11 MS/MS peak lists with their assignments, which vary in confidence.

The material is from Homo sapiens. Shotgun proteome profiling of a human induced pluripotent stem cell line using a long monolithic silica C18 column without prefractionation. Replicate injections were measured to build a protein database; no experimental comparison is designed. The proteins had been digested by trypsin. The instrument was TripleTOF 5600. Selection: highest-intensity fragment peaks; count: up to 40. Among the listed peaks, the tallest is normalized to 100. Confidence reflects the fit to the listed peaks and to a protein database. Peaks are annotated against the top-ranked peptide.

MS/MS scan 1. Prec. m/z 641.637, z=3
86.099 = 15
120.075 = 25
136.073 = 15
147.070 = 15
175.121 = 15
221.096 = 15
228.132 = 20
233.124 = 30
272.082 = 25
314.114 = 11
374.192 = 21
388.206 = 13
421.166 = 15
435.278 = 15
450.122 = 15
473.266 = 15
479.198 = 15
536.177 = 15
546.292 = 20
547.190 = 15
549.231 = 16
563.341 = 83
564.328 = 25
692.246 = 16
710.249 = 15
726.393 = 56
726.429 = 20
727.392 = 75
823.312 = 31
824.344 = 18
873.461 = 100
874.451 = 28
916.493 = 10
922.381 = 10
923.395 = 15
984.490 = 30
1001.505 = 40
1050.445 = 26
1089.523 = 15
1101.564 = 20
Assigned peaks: imm(L/I) 86.10 | y1 175.12 | int(VQ) 228.13 | y3 435.28 | b4 450.12 | int(DC[Carbamidomethyl]PY) 536.18 | b5 547.19 | y5 563.34 | b6-H2O 692.25 | b6 710.25 | y6 726.39 | y7 873.46 | b8 922.38 | y8-NH3 984.49 | y8 1001.51 | b9 1050.45
Peptide call: SSDC[Carbamidomethyl]PYIVQFYGALFR, probability 99%

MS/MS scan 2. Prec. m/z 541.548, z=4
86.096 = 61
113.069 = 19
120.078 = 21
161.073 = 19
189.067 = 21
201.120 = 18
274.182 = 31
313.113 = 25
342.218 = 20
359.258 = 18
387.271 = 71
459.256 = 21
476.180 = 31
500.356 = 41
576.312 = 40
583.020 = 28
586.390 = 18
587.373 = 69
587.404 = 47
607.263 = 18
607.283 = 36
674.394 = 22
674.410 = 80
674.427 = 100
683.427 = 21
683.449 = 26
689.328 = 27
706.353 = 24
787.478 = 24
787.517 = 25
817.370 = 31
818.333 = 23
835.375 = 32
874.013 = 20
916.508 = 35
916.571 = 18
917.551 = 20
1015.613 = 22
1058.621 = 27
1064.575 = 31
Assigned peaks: imm(L/I) 86.10 | a2 161.07 | b2 189.07 | y3 359.26 | y15^3+ 583.02 | y5 586.39 | y6 683.45 | y15^2+ 874.01 | y9 1058.62
Peptide call: GMLDPLEVHLLDFPNIVIK, probability 90%

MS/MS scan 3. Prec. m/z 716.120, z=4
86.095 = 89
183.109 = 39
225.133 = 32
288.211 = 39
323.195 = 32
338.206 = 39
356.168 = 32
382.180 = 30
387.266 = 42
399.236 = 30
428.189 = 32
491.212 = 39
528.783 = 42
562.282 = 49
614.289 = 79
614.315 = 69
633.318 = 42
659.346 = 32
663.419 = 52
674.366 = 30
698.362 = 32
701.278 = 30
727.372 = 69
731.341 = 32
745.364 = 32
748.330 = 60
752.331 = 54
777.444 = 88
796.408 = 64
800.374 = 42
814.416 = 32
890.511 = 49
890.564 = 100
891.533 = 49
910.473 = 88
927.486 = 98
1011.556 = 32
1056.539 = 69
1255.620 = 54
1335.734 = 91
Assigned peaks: imm(L/I) 86.10 | y3 387.27 | b5 614.29 | y5 663.42 | b6 727.37 | b7-H2O 796.41 | b7 814.42 | b8-NH3 910.47 | b8 927.49 | b9 1056.54 | b11 1255.62 | y11 1335.73
Peptide call: RLDNDISLEAQVGDPNSFLNYLVLR, probability 90%

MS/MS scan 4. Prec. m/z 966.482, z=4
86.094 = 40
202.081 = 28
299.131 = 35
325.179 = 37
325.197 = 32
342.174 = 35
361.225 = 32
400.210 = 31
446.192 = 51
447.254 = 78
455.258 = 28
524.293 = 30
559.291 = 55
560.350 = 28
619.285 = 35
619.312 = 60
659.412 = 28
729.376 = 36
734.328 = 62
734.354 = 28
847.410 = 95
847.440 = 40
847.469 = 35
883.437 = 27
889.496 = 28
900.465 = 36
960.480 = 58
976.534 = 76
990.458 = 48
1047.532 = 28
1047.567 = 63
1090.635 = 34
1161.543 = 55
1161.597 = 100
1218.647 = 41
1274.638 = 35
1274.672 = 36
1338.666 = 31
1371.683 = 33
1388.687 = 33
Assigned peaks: imm(L/I) 86.09 | y3 361.23 | int(PSNFL) 559.29 | y5 619.31 | y6 734.33 | y7 847.41 | y9 1047.53 | y10 1161.60 | y11 1274.67 | y12-NH3 1371.68 | y12 1388.69
Peptide call: VNSDC[Carbamidomethyl]DSVLPSNFLLGGNIFDPLNLNSLLDEEVSR, probability 60% / something else, probability 40%

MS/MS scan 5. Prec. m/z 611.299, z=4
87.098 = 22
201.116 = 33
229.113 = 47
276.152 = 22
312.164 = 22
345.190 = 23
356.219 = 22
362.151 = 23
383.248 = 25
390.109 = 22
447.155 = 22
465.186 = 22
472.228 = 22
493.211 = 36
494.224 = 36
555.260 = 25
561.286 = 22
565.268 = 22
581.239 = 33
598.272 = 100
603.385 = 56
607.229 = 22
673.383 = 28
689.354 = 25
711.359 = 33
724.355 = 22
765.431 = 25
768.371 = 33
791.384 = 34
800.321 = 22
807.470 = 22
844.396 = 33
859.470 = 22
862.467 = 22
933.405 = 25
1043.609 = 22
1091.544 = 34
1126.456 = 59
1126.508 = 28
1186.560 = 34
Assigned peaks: y4-NH3 581.24 | y4 598.27 | y5 711.36 | y6 768.37 | b7 791.38
Peptide call: IDTYLNAALDLLGGEDGLC[Carbamidomethyl]QYK, probability 60% / something else, probability 40%

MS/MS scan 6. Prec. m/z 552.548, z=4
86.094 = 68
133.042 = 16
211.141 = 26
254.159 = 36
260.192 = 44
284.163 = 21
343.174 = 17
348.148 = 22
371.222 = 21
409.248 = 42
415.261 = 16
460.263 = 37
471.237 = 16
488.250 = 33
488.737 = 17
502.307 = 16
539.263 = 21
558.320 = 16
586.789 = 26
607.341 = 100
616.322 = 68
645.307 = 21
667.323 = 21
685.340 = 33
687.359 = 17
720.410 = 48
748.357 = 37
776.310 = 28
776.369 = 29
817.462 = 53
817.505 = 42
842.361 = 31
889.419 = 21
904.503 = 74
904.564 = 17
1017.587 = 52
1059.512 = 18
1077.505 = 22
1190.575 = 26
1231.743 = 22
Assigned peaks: imm(L/I) 86.09 | imm(C(cam)) 133.04 | int(PL) 211.14 | b2 254.16 | y2 260.19 | y3-H2O 371.22 | y7^2+ 409.25 | a4 460.26 | b4-NH3 471.24 | b4 488.25 | b8^2+ 488.74 | b9^2+ 539.26 | b10-H2O^2+ 586.79 | y5 607.34 | b5 616.32 | b12-NH3^2+ 687.36 | y6 720.41 | y7 817.46 | b7 889.42 | y8 904.50 | y9 1017.59 | b9-H2O 1059.51 | b9 1077.51 | b10 1190.58 | y11 1231.74
Peptide call: RPFSQC[Carbamidomethyl]LSTIISPLFAELK, probability 99%

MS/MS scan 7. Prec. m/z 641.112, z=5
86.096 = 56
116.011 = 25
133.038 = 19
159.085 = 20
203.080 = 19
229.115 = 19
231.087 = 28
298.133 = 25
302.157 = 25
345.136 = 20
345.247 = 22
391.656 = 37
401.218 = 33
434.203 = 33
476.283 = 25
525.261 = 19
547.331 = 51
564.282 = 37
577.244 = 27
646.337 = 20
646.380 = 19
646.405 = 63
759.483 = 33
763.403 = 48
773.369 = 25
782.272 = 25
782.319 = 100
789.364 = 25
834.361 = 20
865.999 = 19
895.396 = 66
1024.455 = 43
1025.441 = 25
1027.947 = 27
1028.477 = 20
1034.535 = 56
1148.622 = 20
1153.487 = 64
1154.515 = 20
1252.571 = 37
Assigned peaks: imm(L/I) 86.10 | int(VAM) 302.16 | y3 345.25 | b7^2+ 391.66 | y4 476.28 | y5 547.33 | b10^2+ 577.24 | y6 646.41 | y7 759.48 | b7 782.32 | b8 895.40 | b18^2+ 1027.95 | y9 1034.54 | b10 1153.49
Peptide call: AQHSENDLEEVGKTENC[Carbamidomethyl]IIDC[Carbamidomethyl]LVAMVVK, probability 90%

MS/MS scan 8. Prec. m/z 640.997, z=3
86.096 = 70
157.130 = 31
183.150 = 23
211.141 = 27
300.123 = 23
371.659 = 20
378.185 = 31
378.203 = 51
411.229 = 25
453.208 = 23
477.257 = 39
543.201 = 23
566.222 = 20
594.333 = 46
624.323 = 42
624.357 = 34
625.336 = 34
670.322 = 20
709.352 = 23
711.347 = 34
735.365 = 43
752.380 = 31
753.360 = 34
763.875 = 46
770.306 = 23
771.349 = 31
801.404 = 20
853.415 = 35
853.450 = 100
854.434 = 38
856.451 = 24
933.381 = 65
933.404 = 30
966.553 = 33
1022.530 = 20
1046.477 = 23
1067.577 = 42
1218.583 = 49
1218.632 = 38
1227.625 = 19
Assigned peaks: imm(L/I) 86.10 | y4 378.20 | y7-NH3 735.37 | y14^2+ 763.88 | y8 853.45 | b8 854.43 | y10 1067.58 | y11 1227.63
Peptide call: ALPLPMAC[Carbamidomethyl]TLTQFVSGSK, probability 90%

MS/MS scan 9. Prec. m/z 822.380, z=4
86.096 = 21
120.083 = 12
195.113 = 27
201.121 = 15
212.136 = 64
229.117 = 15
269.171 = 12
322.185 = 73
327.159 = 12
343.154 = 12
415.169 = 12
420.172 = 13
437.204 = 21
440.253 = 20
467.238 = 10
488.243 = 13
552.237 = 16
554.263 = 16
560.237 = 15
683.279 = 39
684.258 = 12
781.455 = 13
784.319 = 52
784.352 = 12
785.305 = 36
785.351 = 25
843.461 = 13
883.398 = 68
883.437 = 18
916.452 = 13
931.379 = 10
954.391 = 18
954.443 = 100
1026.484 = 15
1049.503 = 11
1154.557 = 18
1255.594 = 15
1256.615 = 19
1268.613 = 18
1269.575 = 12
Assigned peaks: imm(L/I) 86.10 | imm(F) 120.08 | a2 201.12 | b2 229.12 | y2 322.19 | b13^2+ 784.35 | y19^2+ 1255.59
Peptide call: LDTMNTTC[Carbamidomethyl]VDRFINWFSHHLSNFQFR, probability 60% / something else, probability 40%

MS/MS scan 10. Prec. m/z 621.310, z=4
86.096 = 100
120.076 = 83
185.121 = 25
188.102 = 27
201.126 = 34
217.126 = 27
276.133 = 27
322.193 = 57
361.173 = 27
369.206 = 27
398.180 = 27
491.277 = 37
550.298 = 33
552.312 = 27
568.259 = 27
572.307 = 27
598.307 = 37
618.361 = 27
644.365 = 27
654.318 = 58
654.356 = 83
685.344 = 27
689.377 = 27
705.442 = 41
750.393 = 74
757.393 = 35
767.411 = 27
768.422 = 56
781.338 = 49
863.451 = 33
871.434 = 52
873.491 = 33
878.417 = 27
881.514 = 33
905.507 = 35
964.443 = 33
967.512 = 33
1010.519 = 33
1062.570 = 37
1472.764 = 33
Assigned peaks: imm(L/I) 86.10 | y2 322.19 | y4 550.30 | b12-H2O^2+ 654.32 | y6 750.39 | y7 863.45 | y8 1010.52
Peptide call: EELTSHQSQLTAFFLEALDFR, probability 90%

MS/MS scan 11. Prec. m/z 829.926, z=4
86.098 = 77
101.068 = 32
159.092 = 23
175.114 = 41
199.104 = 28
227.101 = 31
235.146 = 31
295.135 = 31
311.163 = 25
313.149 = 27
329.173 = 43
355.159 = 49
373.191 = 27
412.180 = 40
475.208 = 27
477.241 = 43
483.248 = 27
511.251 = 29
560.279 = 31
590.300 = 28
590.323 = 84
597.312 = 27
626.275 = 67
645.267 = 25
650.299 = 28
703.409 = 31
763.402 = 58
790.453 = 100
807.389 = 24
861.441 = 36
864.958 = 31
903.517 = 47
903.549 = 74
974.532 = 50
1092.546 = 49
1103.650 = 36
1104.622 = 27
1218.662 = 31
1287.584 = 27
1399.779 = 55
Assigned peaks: imm(L/I) 86.10 | int(PASG) 313.15 | b4-H2O 355.16 | int(PEGQ) 412.18 | y4 477.24 | int(PEGQV) 511.25 | y5 590.32 | int(PEGQVD) 626.28 | y6 703.41 | y7 790.45 | y16^2+ 864.96 | y8 903.52 | b11 1092.55 | y10 1103.65 | y11 1218.66
Peptide call: EATALFYGPAAPASGALPEGQVDSLLSIISSQR, probability 90%